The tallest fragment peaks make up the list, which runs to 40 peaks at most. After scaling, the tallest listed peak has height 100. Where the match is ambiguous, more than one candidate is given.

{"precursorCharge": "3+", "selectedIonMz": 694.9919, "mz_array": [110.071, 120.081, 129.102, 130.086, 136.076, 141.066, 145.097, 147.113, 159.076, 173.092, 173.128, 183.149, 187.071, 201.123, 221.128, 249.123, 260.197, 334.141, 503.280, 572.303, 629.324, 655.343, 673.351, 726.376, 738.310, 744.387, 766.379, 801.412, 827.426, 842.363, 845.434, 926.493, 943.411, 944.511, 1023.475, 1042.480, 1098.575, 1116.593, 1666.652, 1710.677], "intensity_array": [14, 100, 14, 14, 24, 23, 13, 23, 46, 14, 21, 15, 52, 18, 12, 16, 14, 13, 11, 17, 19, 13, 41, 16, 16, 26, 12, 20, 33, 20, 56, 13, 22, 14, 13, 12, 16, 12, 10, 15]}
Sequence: GEFTGTYITAVTATS(ph)NEIK
Confidence in the match: 0.98
Precursor mass error: -0.9 ppm; Intensity explained: 75%; Cleavages seen: 8 of 18; Protein match: Avidin (AVD, P02701); Protein positions: 51-69; Species: Gallus gallus; Measured neutral mass: 2081.954 Da; Residues whose order the peaks leave open: G1-E2, T4-A10, A13-S15, N16-E17
Peak assignments:
* 147.113 = y1
* 260.197 = y2
* 503.280 = y4
* 842.363 = y7
* 943.411 = y8
* 1042.480 = y9
* 187.071 = b2
* 334.141 = b3
* 129.102 = y1-H2O
* 130.086 = y1-NH3
* 572.303 = y5-H3PO4
* 673.351 = y6-H3PO4
* 744.387 = y7-H3PO4
* 845.434 = y8-H3PO4
* 944.511 = y9-H3PO4
* 1116.593 = y11-H3PO4
* 738.310 = b7-H2O
* 1023.475 = b10-H2O
* 159.076 = a2
* 145.097 = int. TA-CO
* 173.092 = int. TA
* 173.128 = int. VT-CO
* 201.123 = int. VT
* 221.128 = int. FT-CO
* 249.123 = int. FT
* 120.081 = F immonium
* 136.076 = Y immonium

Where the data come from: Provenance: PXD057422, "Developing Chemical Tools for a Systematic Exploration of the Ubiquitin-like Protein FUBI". The sample derives from Homo sapiens. Experimental condition: strain: HEK293T; material: cell lysate pulldown; extract: neutravidin affinity pulldown. Enzyme used for proteolysis: trypsin. Measured on Orbitrap Exploris 480. The peak lists were processed by MaxQuant, which moves fragments of known charge to their 1+ m/z.